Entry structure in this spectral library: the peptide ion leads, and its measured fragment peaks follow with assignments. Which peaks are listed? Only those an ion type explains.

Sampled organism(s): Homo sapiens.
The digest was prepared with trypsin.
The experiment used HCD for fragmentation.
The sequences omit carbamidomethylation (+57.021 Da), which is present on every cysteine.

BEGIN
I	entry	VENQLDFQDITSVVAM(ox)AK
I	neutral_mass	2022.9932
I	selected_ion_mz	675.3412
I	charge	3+
229.118:92 "b2+"
391.163:195 "DFQ internal"
436.225:168 "y4+"
471.220:214 "b4+"
535.293:640 "y5+"
584.303:204 "b5+"
634.352:152 "y6+"
721.392:630 "y7+"
822.437:999 "y8+"
1089.490:570 "b9+"
END
Certainty: secure, 99%

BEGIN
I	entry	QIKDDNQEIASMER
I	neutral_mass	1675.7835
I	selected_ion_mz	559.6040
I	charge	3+
175.120:219 "y1+"
214.156:63 "a2+"
224.140:62 "b2-H2O+"
225.124:50 "b2-NH3+"
287.138:49 "y2-NH3+"
304.164:56 "y2+"
348.670:34 "b6-H2O++"
349.164:44 "b6-NH3++"
412.702:45 "b7-H2O++"
413.196:45 "b7-NH3++"
435.205:90 "y3+"
477.222:67 "b8-H2O++"
522.237:459 "y4+"
575.265:62 "y5-H2O+"
582.293:86 "b5-H2O+"
583.278:77 "b5-NH3+"
593.274:999 "y5+"
697.324:63 "b6-NH3+"
706.358:533 "y6+"
714.343:33 "b6+"
817.391:46 "y7-H2O+"
835.402:181 "y7+"
953.437:46 "b8-H2O+"
954.426:50 "b8-NH3+"
971.445:37 "b8+"
END
Certainty: secure, 99%

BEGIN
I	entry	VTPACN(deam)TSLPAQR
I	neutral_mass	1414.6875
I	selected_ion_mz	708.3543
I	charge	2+
101.071:38 "imm(Q)"
133.043:47 "imm(C(cam))"
141.103:174 "PA-CO internal"
169.097:214 "PA internal"
173.129:135 "a2+"
175.119:164 "y1+"
201.124:157 "b2+"
329.128:44 "PAC internal"
444.157:67 "PACN(deam) internal"
454.238:47 "y4-NH3+"
471.269:419 "y4+"
584.348:130 "y5+"
599.289:39 "y11-H2O++"
608.293:999 "y11++"
632.239:38 "PACN(deam)TS internal"
658.817:120 "y12++"
671.381:159 "y6+"
699.353:56 "prec-H2O++"
727.305:49 "b7-H2O+"
887.461:234 "y8+"
1047.488:475 "y9+"
1118.528:302 "y10+"
1215.579:308 "y11+"
END
Certainty: secure, 99%

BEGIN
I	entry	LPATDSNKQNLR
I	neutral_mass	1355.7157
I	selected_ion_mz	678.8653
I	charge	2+
141.103:100 "PA-CO internal"
169.097:136 "PA internal"
175.119:135 "y1+"
183.150:155 "a2+"
211.144:163 "b2+"
529.768:142 "y9-NH3++"
530.306:207 "y4+"
538.278:513 "y9++"
613.323:150 "y11-H2O++"
613.816:343 "y11-NH3++"
622.319:999 "y11++"
859.476:455 "y7+"
974.503:384 "y8+"
1075.547:533 "y9+"
1146.594:384 "y10+"
END
Certainty: secure, 99%

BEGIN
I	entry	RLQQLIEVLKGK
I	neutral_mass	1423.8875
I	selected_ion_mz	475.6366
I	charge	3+
101.071:215 "imm(Q)"
102.055:136 "imm(E)"
129.102:689 "y1-H2O+"
130.086:49 "y1-NH3+"
147.113:98 "y1+"
201.122:57 "EV-CO internal"
204.134:170 "y2+"
215.138:71 "IE-CO internal"
229.117:135 "EV internal"
242.149:54 "LQ internal"
242.185:176 "LK internal"
243.132:97 "IE internal"
263.658:189 "b4++"
270.192:118 "b2+"
314.217:70 "y3-H2O+"
320.200:84 "b5++"
324.190:63 "IEV-H2O internal"
328.209:93 "y6-H2O++"
332.228:232 "y3+"
342.201:120 "IEV internal"
393.758:44 "y7++"
398.249:283 "b3+"
445.312:235 "y4+"
498.311:128 "a4+"
526.309:999 "b4+"
544.382:229 "y5+"
611.398:200 "a5+"
622.364:52 "b5-NH3+"
639.392:692 "b5+"
655.412:153 "y6-H2O+"
673.423:541 "y6+"
752.477:113 "b6+"
786.507:169 "y7+"
881.516:100 "b7+"
END
Certainty: secure, 99%